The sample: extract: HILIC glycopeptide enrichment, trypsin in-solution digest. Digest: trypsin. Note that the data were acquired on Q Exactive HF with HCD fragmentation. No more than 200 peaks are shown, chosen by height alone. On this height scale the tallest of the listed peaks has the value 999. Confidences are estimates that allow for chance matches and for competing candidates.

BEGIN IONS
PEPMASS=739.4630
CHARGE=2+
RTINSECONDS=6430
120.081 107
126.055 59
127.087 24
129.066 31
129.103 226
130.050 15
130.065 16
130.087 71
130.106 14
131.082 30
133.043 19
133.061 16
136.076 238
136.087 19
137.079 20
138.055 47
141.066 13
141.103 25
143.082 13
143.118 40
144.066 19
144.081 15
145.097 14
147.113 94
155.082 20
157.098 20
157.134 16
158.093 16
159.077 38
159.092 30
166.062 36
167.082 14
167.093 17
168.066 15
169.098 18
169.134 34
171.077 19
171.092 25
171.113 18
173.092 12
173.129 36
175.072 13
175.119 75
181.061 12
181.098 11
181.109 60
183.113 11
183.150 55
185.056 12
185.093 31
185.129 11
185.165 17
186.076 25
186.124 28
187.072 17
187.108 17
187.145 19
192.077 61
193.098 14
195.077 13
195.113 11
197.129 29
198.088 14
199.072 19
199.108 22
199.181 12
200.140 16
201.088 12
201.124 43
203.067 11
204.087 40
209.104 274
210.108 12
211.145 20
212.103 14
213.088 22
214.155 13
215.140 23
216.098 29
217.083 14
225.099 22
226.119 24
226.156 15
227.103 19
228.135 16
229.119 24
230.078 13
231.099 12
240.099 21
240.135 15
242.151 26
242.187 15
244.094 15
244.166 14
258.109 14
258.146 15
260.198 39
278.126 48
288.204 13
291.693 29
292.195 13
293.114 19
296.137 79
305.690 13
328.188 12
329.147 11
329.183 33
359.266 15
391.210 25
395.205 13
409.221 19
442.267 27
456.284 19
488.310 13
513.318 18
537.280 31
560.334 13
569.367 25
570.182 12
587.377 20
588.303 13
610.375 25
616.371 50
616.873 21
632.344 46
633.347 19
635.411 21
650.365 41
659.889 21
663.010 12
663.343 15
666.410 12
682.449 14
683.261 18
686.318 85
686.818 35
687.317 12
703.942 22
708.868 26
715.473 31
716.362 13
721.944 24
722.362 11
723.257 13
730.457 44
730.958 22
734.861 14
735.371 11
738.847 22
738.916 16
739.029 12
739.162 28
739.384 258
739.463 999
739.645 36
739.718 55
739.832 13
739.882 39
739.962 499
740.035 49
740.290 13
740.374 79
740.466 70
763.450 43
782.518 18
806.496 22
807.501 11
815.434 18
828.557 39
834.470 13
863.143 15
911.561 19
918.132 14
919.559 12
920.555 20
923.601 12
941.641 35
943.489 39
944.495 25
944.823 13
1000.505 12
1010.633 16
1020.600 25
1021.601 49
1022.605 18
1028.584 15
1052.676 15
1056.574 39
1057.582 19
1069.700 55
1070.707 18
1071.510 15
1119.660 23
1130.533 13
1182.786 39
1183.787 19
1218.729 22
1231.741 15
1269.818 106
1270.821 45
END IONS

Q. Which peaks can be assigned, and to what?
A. 129.10 y1-H2O, 130.09 y1-NH3, 147.11 y1, 181.11 a2, 209.10 b2, 210.11 b2 isotope, 242.19 y2-H2O, 260.20 y2, 278.13 b3-H2O, 296.14 b3, 328.19 int(VEV), 329.18 int(SIQ), 359.27 y3, 391.21 b4-H2O, 409.22 b4, 442.27 int(SIQI), 456.28 int(KVEV), 488.31 y4, 537.28 b5, 560.33 b10++, 569.37 y5-H2O, 587.38 y5, 635.41 y11++, 650.37 b6, 666.41 b12++, 703.94 y12++, 715.47 y6, 730.46 p-H2O++, 730.96 p-H2O++ isotope, 739.46 p++, 763.45 b7, 828.56 y7, 941.64 y8, 1052.68 y9-NH3, 1069.70 y9, 1070.71 y9 isotope, 1119.66 b10, 1182.79 y10, 1183.79 y10 isotope, 1218.73 b11, 1269.82 y11, 1270.82 y11 isotope

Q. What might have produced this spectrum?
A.
* AHSIQIIKVEVIK, probability 99%